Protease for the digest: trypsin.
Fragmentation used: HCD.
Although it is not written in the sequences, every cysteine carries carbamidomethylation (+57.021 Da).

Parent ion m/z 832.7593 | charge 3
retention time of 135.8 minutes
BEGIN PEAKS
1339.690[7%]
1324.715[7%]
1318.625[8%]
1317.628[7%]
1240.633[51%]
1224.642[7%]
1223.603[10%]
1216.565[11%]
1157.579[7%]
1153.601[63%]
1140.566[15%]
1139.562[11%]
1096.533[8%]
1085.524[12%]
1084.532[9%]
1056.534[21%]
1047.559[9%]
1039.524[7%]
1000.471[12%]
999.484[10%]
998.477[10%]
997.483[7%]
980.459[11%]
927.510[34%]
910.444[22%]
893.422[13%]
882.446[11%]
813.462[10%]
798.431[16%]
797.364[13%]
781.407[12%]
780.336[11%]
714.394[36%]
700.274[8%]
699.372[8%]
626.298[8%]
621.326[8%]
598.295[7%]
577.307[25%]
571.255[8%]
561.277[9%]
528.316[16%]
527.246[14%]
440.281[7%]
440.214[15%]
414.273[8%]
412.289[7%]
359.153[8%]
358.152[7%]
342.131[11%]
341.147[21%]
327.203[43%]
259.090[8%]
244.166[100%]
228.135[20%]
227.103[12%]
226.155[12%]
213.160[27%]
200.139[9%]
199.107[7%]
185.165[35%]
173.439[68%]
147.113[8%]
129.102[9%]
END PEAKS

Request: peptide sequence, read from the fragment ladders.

The precursor sits at m/z 832.7593 with charge 3+, so the neutral mass is 2495.256 Da.

With water plus a proton (19.018) as the starting point, the y ladder from the C-terminus reads:
y1 147.113: +128.095 = K
y2 244.166: +97.053 = P
y4 414.273: +170.107 = a gap consistent with A + V, or G + L/I
y5 528.316: +114.043 = N
y6 714.394: +186.078 = W
y7 813.462: +99.068 = V
y8 927.510: +114.048 = N
y10 1153.601: +226.091 = a gap consistent with E + P
y11 1240.633: +87.032 = S
y12 1339.690: +99.057 = V
From the last y ion up to MH+: 1156.57 = a gap (residues unknown)

b series from the N-terminal end, starting value H+ (1.007):
b2 213.160: +212.153 = a gap consistent with L/I + V
b3 327.203: +114.043 = N
b4 440.281: +113.078 = L/I
b? 699.372: +259.091 = a gap consistent with C(+57.02) + V, or M + Q
b? 798.431: +99.059 = V
b? 1056.534: +258.103 = a gap consistent with E + E
b? 1157.579: +101.045 = T

The steps fix [212.153 Da]NL[259.091 Da]V[258.103 Da]TVS[226.091 Da]NVWN[170.107 Da]PK, where a mass stands for residues that they leave open. Read L as L or I.

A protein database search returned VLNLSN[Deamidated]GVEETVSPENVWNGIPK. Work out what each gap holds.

212.153: VL, 212.152 by calculation
259.091: SN[Deamidated]G, 259.080 by calculation
258.103: EE, 258.085 by calculation
226.091: PE, 226.095 by calculation
170.107: GI, 170.106 by calculation
Peptide mass: 2495.254 Da (calculated).

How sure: probable
Fragment assignments: 129.102 y1-H2O, 147.113 y1, 185.165 a2, 199.107 int PE-CO, 200.139 int LN-CO, 213.160 b2, 226.155 y2-H2O, 227.103 int PE, 228.135 int LN, 244.166 y2, 327.203 b3, 341.147 int PEN, 358.152 int WNG, 412.289 a4, 414.273 y4, 440.214 int PENV, 440.281 b4, 528.316 y5, 577.307 y10++, 626.298 int PENVW, 699.372 b7, 714.394 y6, 781.407 b8-NH3, 798.431 b8, 813.462 y7, 910.444 b9-NH3, 927.510 y8, 1039.524 y9-NH3, 1056.534 b10, 1085.524 y20++, 1139.562 b11-H2O, 1140.566 b11-H2O isotope, 1153.601 y10, 1157.579 b11, 1223.603 y11-NH3, 1240.633 y11, 1339.690 y12